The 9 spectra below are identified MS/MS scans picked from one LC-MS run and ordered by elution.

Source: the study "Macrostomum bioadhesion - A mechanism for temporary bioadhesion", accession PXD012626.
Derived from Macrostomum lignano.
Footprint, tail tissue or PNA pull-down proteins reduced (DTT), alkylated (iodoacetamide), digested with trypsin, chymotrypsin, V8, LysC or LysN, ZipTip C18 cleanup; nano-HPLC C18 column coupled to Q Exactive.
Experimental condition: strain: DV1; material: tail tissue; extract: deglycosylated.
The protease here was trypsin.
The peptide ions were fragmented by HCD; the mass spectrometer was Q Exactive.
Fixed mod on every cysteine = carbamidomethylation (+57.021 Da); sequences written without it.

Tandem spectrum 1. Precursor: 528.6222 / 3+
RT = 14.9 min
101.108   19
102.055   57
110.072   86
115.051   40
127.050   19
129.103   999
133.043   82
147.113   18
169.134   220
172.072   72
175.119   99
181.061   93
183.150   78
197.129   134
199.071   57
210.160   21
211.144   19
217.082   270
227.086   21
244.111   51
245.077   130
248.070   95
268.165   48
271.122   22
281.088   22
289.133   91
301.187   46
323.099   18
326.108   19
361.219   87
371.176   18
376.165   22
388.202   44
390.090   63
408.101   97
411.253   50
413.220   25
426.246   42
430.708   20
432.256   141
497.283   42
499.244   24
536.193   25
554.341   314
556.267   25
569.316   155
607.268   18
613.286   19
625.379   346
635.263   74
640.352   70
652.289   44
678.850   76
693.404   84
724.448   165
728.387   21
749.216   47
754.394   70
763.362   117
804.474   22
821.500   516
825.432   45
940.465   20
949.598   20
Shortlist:
1. KVCSCKPVAPRPGK - 0.99
Monoisotopic mass: 1582.8436 Da; Mass error: +0.7 ppm; Explained intensity: 55%
Ion assignments: [(101.108, "a1"), (129.103, "y1-H2O"), (133.043, "immonium C(cam)"), (147.113, "y1"), (210.160, "b2-H2O"), (211.144, "b2-NH3"), (268.165, "internal-PVA"), (301.187, "y3"), (371.176, "b3-NH3"), (376.165, "internal-SCK"), (388.202, "b3"), (390.090, "internal-CSC-H2O"), (408.101, "internal-CSC"), (411.253, "y8^2+"), (430.708, "b7^2+"), (536.193, "internal-CSCK"), (554.341, "y5"), (607.268, "a5"), (625.379, "y6"), (635.263, "b5"), (678.850, "y12^2+"), (724.448, "y7"), (728.387, "y13^2+"), (763.362, "b6"), (804.474, "y8-NH3"), (821.500, "y8"), (949.598, "y9")]
Likely interfering peptide: DENGGGGGDANAHASVR, 3+, precursor 528.57. Ions: y1 175.119, b2 245.077, y3 361.219, y4 432.256, y5 569.316, y6 640.352, y7 754.394, y8 825.432, y9 940.465

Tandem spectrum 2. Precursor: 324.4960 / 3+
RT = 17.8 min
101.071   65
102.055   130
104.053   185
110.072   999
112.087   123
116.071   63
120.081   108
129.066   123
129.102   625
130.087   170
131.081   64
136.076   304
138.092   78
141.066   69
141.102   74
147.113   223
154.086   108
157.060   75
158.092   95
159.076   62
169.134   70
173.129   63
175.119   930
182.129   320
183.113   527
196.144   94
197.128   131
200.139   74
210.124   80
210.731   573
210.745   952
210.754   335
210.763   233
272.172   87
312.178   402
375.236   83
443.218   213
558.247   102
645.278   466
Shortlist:
1. QVVSDMHR - 0.99
Monoisotopic mass: 970.4654 Da; Mass error: +0.7 ppm; Explained intensity: 39%
Ion assignments: [(101.071, "a1"), (104.053, "immonium M"), (110.072, "immonium H"), (112.087, "immonium R-NH3"), (158.092, "y1-NH3"), (175.119, "y1"), (200.139, "a2"), (210.124, "b2-H2O"), (312.178, "y2"), (443.218, "y3"), (558.247, "y4"), (645.278, "y5")]

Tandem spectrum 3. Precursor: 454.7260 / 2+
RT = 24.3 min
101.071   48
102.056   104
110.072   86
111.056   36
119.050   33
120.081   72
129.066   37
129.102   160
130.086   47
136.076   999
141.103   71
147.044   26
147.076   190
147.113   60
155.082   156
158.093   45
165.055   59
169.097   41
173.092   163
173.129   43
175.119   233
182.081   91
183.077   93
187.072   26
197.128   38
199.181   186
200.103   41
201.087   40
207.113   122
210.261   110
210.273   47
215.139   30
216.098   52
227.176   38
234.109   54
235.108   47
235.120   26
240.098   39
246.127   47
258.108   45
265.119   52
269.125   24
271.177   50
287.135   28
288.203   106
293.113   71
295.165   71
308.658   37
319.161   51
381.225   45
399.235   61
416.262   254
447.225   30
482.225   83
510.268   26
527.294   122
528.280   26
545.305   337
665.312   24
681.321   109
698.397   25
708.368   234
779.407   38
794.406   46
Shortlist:
1. EAYEQLR - 0.99
Monoisotopic mass: 907.4399 Da; Mass error: -2.7 ppm; Explained intensity: 57%
Ion assignments: [(101.071, "immonium Q"), (102.056, "a1"), (136.076, "immonium Y"), (158.093, "y1-NH3"), (173.092, "a2"), (175.119, "y1"), (183.077, "b2-H2O"), (201.087, "b2"), (207.113, "internal-AY-CO"), (235.108, "internal-AY"), (240.098, "internal-EQ-H2O"), (258.108, "internal-EQ"), (265.119, "internal-YE-CO"), (271.177, "y2-NH3"), (288.203, "y2"), (293.113, "internal-YE"), (399.235, "y3-NH3"), (416.262, "y3"), (527.294, "y4-H2O"), (528.280, "y4-NH3"), (545.305, "y4"), (708.368, "y5"), (779.407, "y6")]

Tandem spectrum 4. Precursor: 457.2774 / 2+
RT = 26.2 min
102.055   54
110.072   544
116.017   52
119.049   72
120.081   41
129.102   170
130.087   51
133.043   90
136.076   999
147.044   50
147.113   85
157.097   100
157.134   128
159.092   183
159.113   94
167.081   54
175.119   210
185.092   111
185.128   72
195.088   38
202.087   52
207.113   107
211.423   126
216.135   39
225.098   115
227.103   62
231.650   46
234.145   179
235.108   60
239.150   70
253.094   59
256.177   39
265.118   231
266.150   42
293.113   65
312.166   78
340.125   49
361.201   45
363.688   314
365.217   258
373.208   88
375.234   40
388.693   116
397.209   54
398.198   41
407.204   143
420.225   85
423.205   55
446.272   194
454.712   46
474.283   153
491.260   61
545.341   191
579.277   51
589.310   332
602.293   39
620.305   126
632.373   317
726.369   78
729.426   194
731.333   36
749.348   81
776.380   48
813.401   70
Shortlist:
1. LAPSVAVTR - 0.99
Monoisotopic mass: 912.5393 Da; Mass error: +1.1 ppm; Explained intensity: 20%
Ion assignments: [(157.134, "a2"), (175.119, "y1"), (185.128, "b2"), (365.217, "y7^2+"), (375.234, "y3"), (446.272, "y4"), (545.341, "y5"), (632.373, "y6"), (729.426, "y7")]

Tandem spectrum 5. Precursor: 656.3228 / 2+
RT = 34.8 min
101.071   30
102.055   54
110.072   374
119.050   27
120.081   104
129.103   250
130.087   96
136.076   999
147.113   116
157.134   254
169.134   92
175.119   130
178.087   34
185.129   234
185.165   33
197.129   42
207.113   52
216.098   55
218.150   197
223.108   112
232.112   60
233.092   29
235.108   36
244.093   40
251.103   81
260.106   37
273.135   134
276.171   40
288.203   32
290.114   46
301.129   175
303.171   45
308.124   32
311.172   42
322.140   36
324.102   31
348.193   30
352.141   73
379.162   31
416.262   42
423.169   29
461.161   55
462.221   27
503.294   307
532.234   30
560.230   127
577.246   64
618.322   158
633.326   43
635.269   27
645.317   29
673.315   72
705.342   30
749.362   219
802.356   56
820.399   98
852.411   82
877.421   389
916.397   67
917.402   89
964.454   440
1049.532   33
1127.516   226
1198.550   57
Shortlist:
1. LAYSGAMDSGALR - 0.99
Monoisotopic mass: 1310.6289 Da; Mass error: +1.6 ppm; Explained intensity: 58%
Ion assignments: [(136.076, "immonium Y"), (157.134, "a2"), (175.119, "y1"), (185.129, "b2"), (207.113, "internal-AY-CO"), (216.098, "internal-SGA"), (223.108, "internal-YS-CO"), (233.092, "internal-YS-H2O"), (235.108, "internal-AY"), (251.103, "internal-YS"), (260.106, "internal-GAM"), (288.203, "y2"), (290.114, "internal-YSG-H2O"), (308.124, "internal-YSG"), (322.140, "internal-AYS"), (348.193, "b3"), (379.162, "internal-AYSG"), (416.262, "y4"), (503.294, "y5"), (618.322, "y6"), (749.362, "y7"), (820.399, "y8"), (877.421, "y9"), (964.454, "y10"), (1127.516, "y11"), (1198.550, "y12")]

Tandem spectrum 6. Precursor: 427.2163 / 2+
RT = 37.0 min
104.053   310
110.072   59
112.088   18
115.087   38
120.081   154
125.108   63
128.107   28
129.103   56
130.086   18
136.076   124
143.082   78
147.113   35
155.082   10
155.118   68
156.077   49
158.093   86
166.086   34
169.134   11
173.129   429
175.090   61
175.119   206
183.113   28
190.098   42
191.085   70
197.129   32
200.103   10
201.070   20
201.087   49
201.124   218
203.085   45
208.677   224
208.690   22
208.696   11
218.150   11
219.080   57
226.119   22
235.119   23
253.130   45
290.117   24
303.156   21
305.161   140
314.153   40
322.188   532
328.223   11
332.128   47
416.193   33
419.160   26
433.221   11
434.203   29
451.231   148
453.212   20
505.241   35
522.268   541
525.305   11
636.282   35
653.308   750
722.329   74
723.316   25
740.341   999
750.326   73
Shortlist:
1. LSMAEFR - 0.99
Monoisotopic mass: 852.4164 Da; Mass error: +2.0 ppm; Explained intensity: 80%
Ion assignments: [(104.053, "immonium M"), (112.088, "immonium R-NH3"), (120.081, "immonium F"), (158.093, "y1-NH3"), (173.129, "a2"), (175.090, "internal-MA-CO"), (175.119, "y1"), (183.113, "b2-H2O"), (191.085, "internal-SM-CO"), (201.070, "internal-SM-H2O"), (201.087, "internal-AE"), (201.124, "b2"), (203.085, "internal-MA"), (219.080, "internal-SM"), (290.117, "internal-SMA"), (305.161, "y2-NH3"), (314.153, "b3-H2O"), (322.188, "y2"), (332.128, "internal-MAE"), (419.160, "internal-SMAE"), (433.221, "y3-H2O"), (434.203, "y3-NH3"), (451.231, "y3"), (505.241, "y4-NH3"), (522.268, "y4"), (636.282, "y5-NH3"), (653.308, "y5"), (722.329, "y6-H2O"), (723.316, "y6-NH3"), (740.341, "y6")]

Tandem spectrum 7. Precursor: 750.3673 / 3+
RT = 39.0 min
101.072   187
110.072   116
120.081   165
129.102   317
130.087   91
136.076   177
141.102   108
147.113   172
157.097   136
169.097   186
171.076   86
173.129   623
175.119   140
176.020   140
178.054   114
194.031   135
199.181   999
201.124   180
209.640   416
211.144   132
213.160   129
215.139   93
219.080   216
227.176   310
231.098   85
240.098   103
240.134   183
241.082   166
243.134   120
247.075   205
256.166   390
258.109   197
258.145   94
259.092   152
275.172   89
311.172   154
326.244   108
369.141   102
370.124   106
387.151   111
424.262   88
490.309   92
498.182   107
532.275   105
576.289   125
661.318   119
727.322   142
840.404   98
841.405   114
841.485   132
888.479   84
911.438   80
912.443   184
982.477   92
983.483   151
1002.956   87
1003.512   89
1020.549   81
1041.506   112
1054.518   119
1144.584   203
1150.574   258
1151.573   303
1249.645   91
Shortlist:
1. IIEEEQEEVFDKVEEQQK - 0.99
Monoisotopic mass: 2248.0747 Da; Mass error: +2.4 ppm; Explained intensity: 35%
Ion assignments: [(101.072, "immonium Q"), (120.081, "immonium F"), (129.102, "y1-H2O"), (130.087, "y1-NH3"), (147.113, "y1"), (199.181, "a2"), (227.176, "b2"), (258.145, "y2-NH3"), (275.172, "y2"), (369.141, "internal-EEQ-H2O"), (387.151, "internal-EEQ"), (532.275, "y4"), (661.318, "y5"), (888.479, "y7"), (1002.956, "y16-H2O^2+"), (1003.512, "y8"), (1150.574, "y9"), (1151.573, "y9 isotope"), (1249.645, "y10")]
Likely interfering peptide: DMTPAAAITQCYR, 2+, precursor 749.35. Ions: y1 175.119, b2 247.075, y5 727.322, y6 840.404, y7 911.438, y8 982.477

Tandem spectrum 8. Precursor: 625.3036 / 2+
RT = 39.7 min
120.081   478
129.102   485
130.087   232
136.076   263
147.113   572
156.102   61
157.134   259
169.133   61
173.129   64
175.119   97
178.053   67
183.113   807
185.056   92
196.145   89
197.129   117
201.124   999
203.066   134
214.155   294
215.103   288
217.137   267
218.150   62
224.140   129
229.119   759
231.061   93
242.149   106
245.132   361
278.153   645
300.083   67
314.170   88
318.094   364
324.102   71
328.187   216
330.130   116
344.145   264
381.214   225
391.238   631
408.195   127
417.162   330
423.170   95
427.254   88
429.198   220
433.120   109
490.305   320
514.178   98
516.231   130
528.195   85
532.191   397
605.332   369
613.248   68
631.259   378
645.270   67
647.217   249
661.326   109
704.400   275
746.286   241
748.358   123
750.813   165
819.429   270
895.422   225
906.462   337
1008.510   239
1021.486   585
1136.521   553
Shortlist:
1. LDDSDVDVIMK - 0.99
Monoisotopic mass: 1248.5908 Da; Mass error: +1.5 ppm; Explained intensity: 64%
Ion assignments: [(129.102, "y1-H2O"), (130.087, "y1-NH3"), (147.113, "y1"), (185.056, "internal-DS-H2O"), (201.124, "a2"), (203.066, "internal-DS"), (215.103, "internal-DV"), (217.137, "internal-IM-CO"), (229.119, "b2"), (231.061, "internal-DD"), (245.132, "internal-IM"), (278.153, "y2"), (300.083, "internal-DDS-H2O"), (314.170, "internal-VDV"), (318.094, "internal-DDS"), (328.187, "internal-DVI"), (330.130, "internal-DVD"), (344.145, "b3"), (391.238, "y3"), (417.162, "internal-DSDV"), (427.254, "internal-VDVI"), (429.198, "internal-DVDV"), (433.120, "internal-DDSD"), (490.305, "y4"), (528.195, "b5-H2O"), (605.332, "y5"), (645.270, "b6"), (704.400, "y6"), (819.429, "y7"), (906.462, "y8"), (1021.486, "y9"), (1136.521, "y10")]

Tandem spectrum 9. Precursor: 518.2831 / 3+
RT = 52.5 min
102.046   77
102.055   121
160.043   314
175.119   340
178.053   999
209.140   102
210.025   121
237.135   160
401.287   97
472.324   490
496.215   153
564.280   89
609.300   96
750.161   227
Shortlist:
1. HVGDSLEETLALIR - 0.90
Monoisotopic mass: 1551.8257 Da; Mass error: +1.2 ppm; Explained intensity: 46%
Ion assignments: [(102.055, "immonium E"), (175.119, "y1"), (209.140, "a2"), (237.135, "b2"), (401.287, "y3"), (472.324, "y4"), (496.215, "b5"), (609.300, "b6")]